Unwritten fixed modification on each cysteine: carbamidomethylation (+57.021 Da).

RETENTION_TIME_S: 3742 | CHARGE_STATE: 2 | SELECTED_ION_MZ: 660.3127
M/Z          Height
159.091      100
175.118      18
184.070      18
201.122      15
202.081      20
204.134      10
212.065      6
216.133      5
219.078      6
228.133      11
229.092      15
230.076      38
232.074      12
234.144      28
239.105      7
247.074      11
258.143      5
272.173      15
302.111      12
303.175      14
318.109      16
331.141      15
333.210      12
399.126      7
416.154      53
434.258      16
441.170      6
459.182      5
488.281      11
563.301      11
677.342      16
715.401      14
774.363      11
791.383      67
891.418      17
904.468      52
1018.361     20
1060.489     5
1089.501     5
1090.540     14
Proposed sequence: NDWINNETVSK
Estimated confidence: 99%
Also possible: none close
Modifications: none
Calculated mass: 1318.6153 Da
Precursor mass error: -3.4 ppm
Bond coverage: 8 of 10
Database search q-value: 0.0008
Measured neutral mass: 1318.611 Da
Fragment assignments:
ion	m/z
W immonium	159.091
y7	791.383
b3	416.154
y8	904.468
b2	230.076
y2	234.144
a2	202.081
y4	434.258
y6	677.342
int. TV	201.122
int. NN	229.092
y9	1090.540
y3	333.210
int. DW	302.111
y7-17	774.363
y5	563.301
int. IN	228.133
b3-17	399.126
b2-18	212.065
y2-18	216.133
int. NNET	459.182

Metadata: Proteolysis: trypsin. The spectra were recorded on Q Exactive.